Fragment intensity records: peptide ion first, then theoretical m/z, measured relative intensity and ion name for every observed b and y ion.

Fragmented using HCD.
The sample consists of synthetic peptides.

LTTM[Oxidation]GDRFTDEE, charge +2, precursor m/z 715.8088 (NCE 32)
148.060  25% (y1)
215.139  23% (b2)
277.103  5% (y2)
316.187  3% (b3)
392.130  3% (y3)
463.222  2% (b4)
484.701  5% (y8(2+))
493.178  3% (y4)
520.244  4% (b5)
558.219  12% (y9(2+))
577.761  1% (b10(2+))
608.743  16% (y10(2+))
635.271  4% (b6)
640.246  3% (y5)
642.282  1% (b11(2+))
659.267  3% (y11(2+))
791.372  4% (b7)
796.347  22% (y6)
911.374  19% (y7)
968.396  100% (y8)
1115.431  30% (y9)
1154.515  3% (b10)
1216.479  26% (y10)
1283.557  3% (b11)
1317.526  7% (y11)

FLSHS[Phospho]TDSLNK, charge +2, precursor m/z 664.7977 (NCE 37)
147.113  54% (y1)
261.160  100% (b2)
374.240  7% (y3)
461.272  26% (y4)
485.251  13% (b4)
491.206  18% (y8(2+))
534.724  11% (b9(2+))
576.299  6% (y5)
591.264  5% (y10(2+))
677.346  25% (y6)
844.345  8% (y7)
868.324  14% (b7)
955.356  11% (b8)
1068.440  5% (b9)

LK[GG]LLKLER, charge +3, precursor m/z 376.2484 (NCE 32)
175.119  52% (y1)
209.126  6% (y3(2+))
273.174  18% (y4(2+))
304.162  34% (y2)
329.716  10% (y5(2+))
356.229  8% (b2)
386.258  33% (y6(2+))
412.292  23% (b6(2+))
417.246  100% (y3)
469.313  5% (b3)
507.327  17% (y7(2+))
545.341  76% (y4)
658.425  84% (y5)
771.509  74% (y6)

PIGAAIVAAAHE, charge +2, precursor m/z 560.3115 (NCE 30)
211.144  44% (b2)
268.166  24% (b3)
285.119  43% (y2)
339.203  25% (b4)
356.156  17% (y3)
410.240  26% (b5)
427.194  15% (y4)
486.785  6% (b11(2+))
498.231  24% (y5)
511.785  2% (y11(2+))
523.324  13% (b6)
597.299  31% (y6)
622.392  4% (b7)
693.429  3% (b8)
710.383  21% (y7)
764.466  4% (b9)
781.420  26% (y8)
835.504  3% (b10)
852.457  9% (y9)
909.479  100% (y10)
1022.563  17% (y11)

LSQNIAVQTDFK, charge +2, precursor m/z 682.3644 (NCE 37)
147.113  21% (y1)
201.123  11% (b2)
294.181  84% (y2)
329.182  9% (b3)
409.208  26% (y3)
443.225  24% (b4)
510.256  53% (y4)
556.309  5% (b5)
627.346  2% (b6)
638.314  41% (y5)
737.383  47% (y6)
808.420  100% (y7)
921.504  21% (y8)
1035.547  24% (y9)
1163.605  2% (y10)
1250.638  2% (y11)

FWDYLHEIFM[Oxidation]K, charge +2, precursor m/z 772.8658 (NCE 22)
147.113  14% (y1)
294.148  23% (y2)
334.155  55% (b2)
441.217  49% (y3)
449.182  49% (b3)
548.778  9% (y8(2+))
554.301  20% (y4)
606.292  46% (y9(2+))
612.245  20% (b4)
683.343  35% (y5)
699.332  25% (y10(2+))
699.813  29% (b10(2+))
725.329  30% (b5)
820.402  100% (y6)
862.388  29% (b6)
933.486  36% (y7)
991.431  29% (b7)
1096.550  34% (y8)
1104.515  54% (b8)
1211.577  70% (y9)
1251.583  20% (b9)
1398.619  22% (b10)

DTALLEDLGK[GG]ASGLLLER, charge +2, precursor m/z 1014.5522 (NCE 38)
175.119  27% (y1)
217.082  17% (b2)
288.119  94% (b3)
304.162  13% (y2)
401.203  58% (b4)
417.246  15% (y3)
514.287  15% (b5)
530.330  18% (y4)
550.825  1% (y9(2+))
579.336  2% (y10(2+))
643.330  4% (b6)
700.435  23% (y6)
758.357  5% (b7)
787.467  45% (y7)
858.504  75% (y8)
871.441  1% (b8)
928.462  1% (b9)
1100.642  27% (y9)
1157.664  100% (y10)
1270.748  61% (y11)
1385.775  51% (y12)
1514.817  58% (y13)
1627.901  31% (y14)
1740.985  4% (y15)

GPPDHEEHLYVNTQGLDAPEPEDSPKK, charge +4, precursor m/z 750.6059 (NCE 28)
147.113  12% (y1)
155.081  12% (b2)
400.711  19% (y7(2+))
459.293  12% (y4)
497.228  12% (b13(3+))
513.759  38% (y9(2+))
549.277  12% (y10(2+))
558.922  12% (b15(3+))
588.259  19% (b10(2+))
637.794  12% (b11(2+))
694.815  19% (b12(2+))
745.339  44% (b13(2+))
800.415  100% (y7)
809.368  19% (b14(2+))
837.879  56% (b15(2+))
912.952  6% (y17(2+))
929.457  19% (y8)
949.114  6% (y25(3+))
951.935  38% (b17(2+))
987.453  38% (b18(2+))
1026.510  100% (y9)
1097.547  12% (y10)
1100.501  6% (b20(2+))
1175.512  6% (b10)
1212.574  19% (y11)
1274.580  6% (b11)

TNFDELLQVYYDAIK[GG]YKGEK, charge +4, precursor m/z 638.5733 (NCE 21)
216.098  8% (b2)
497.921  13% (y11(3+))
530.944  8% (y12(3+))
573.630  15% (y13(3+))
583.314  9% (y9(2+))
607.236  9% (b5)
611.324  9% (y14(3+))
664.846  38% (y10(2+))
720.320  46% (b6)
746.378  100% (y11(2+))
779.398  17% (y18(3+))
795.912  81% (y12(2+))
833.404  16% (b7)
859.941  63% (y13(2+))
916.483  9% (y14(2+))
961.463  23% (b8)
1060.531  4% (b9)

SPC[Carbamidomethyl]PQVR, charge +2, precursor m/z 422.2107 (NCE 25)
175.119  5% (y1)
185.092  14% (b2)
250.153  3% (y4(2+))
274.187  2% (y2)
330.168  38% (y5(2+))
345.123  15% (b3)
378.695  60% (y6(2+))
402.246  5% (y3)
499.299  100% (y4)
659.329  52% (y5)

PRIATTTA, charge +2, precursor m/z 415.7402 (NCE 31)
191.103  100% (y2)
219.645  12% (b4(2+))
254.161  40% (b2)
270.169  7% (b5(2+))
367.245  10% (b3)
438.282  58% (b4)
539.330  73% (b5)
640.378  93% (b6)
733.420  5% (y7)
741.425  15% (b7)

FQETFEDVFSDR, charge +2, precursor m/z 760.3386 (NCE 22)
175.119  5% (y1)
276.134  100% (b2)
290.146  4% (y2)
377.178  20% (y3)
405.177  37% (b3)
506.225  17% (b4)
524.246  29% (y4)
622.775  3% (y10(2+))
623.315  10% (y5)
653.293  8% (b5)
686.804  11% (y11(2+))
738.342  23% (y6)
782.336  6% (b6)
867.384  29% (y7)
897.362  4% (b7)
996.431  6% (b8)
1014.453  29% (y8)
1115.500  38% (y9)
1143.499  3% (b9)
1244.543  71% (y10)

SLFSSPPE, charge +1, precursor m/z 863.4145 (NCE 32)
201.123  4% (b2)
245.113  23% (y2)
342.166  100% (y3)
348.192  3% (b3)
429.198  4% (y4)